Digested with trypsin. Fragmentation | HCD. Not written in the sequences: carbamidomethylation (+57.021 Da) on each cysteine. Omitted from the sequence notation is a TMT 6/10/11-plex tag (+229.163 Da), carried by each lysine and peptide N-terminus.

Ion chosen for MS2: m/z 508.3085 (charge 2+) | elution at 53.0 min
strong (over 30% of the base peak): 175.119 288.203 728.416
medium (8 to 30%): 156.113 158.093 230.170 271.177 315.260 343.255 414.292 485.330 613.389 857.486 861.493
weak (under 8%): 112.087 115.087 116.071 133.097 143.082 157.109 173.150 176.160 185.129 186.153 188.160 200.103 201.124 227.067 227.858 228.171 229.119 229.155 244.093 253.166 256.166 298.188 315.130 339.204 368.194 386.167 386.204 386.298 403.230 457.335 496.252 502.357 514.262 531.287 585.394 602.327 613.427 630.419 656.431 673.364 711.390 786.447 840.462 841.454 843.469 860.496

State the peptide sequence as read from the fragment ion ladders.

The precursor's neutral mass is 1014.602 Da, given m/z 508.3085 and charge 2+.

With water plus a proton (19.018) as the starting point, the y ladder from the C-terminus reads:
y1 175.119: +156.101 = R
y2 288.203: +113.084 = L/I
y3 403.230: +115.027 = D
y4 531.287: +128.057 = Q
y5 602.327: +71.040 = A
y6 673.364: +71.037 = A
Last y ion to whole peptide (MH+): 342.25 = L/I with the terminal +229.16

b series, reading in from the N-terminus, initial value a proton (1.007):
b1 343.255: +342.248 = L/I with the terminal +229.16
b2 414.292: +71.037 = A
b3 485.330: +71.038 = A
b4 613.389: +128.059 = Q
b5 728.416: +115.027 = D
Spacing between the final b ion and MH+ minus water: 269.18 = perhaps L/I + R (order unknown)

LAAQDLR matches; calculated mass 1014.602 Da. Note that the steps do not separate L from I.

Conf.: confident, 99%
Peak labels:
  175.12 y(1)
  288.20 y(2)
  403.23 y(3)
  531.29 y(4)
  602.33 y(5)
  673.36 y(6)
  343.26 b(1)
  414.29 b(2)
  485.33 b(3)
  613.39 b(4)
  728.42 b(5)
  157.11 y(1)-H2O
  158.09 y(1)-NH3
  271.18 y(2)-NH3
  386.20 y(3)-NH3
  514.26 y(4)-NH3
  711.39 b(5)-NH3
  315.26 a(1)
  386.30 a(2)
  457.34 a(3)
  585.39 a(4)
  115.09 internal-AA-CO
  143.08 internal-AA
  200.10 internal-AQ
  201.12 internal-DL-CO
  229.12 internal-DL
  244.09 internal-QD
  315.13 internal-AQD
  386.17 internal-AAQD
  112.09 immonium R-NH3
  230.17 cleaved tag